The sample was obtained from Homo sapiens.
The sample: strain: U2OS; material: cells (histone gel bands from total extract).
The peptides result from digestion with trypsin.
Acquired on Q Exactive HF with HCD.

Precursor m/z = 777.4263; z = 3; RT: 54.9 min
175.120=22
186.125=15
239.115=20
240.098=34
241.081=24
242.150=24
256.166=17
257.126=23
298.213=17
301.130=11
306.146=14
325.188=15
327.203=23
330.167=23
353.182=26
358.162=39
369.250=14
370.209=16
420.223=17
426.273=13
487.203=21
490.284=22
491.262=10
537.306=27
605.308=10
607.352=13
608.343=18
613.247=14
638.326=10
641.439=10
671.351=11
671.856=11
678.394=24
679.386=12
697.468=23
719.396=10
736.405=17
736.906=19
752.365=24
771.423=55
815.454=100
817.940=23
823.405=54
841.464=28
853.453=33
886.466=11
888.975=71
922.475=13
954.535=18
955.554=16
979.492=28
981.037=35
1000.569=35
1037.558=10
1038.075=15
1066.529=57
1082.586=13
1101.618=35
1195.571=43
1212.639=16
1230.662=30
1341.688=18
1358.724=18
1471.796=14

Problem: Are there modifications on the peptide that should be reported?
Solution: Yes. Present: propionylation on K4.

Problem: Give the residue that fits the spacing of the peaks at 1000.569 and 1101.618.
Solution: Measured gap 101.049 versus residue mass 101.048: a match to threonine (T).

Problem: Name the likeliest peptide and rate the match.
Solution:
- QQIK[+56.0262]AAYLQETGKPLDETLK, 0.90

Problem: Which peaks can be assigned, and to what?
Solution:
186.125 int GK
239.115 b2-H2O
240.098 b2-NH3
242.150 int QI
256.166 int K[+56.0262]A
257.126 b2
298.213 int IK[+56.0262]
306.146 int AAY
327.203 int K[+56.0262]AA
353.182 b3-NH3
358.162 int LDE
369.250 int IK[+56.0262]A
370.209 b3
426.273 int QIK[+56.0262]
490.284 y4
537.306 b4-NH3
605.308 y5
607.352 b5-H2O
608.343 b5-NH3
671.351 y12-NH3++
671.856 y12-NH3++ 13C
678.394 b6-H2O
679.386 b6-NH3
736.405 y13++
736.906 y13++ 13C
771.423 prec-H2O+++
815.454 y7
817.940 y14++
841.464 b7-H2O
853.453 y15++
888.975 y16++
954.535 b8-H2O
981.037 y17++
1000.569 y9
1101.618 y10
1212.639 b10-NH3
1230.662 y11
1341.688 y12-NH3
1358.724 y12
1471.796 y13

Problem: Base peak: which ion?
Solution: The identity of the m/z 815.454 peak is y7: the last 7 residues (PLDETLK), charge 1+.

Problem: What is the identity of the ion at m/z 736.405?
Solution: The peak at m/z 736.405 is y13++: the last 13 residues (LQETGKPLDETLK), charge 2+.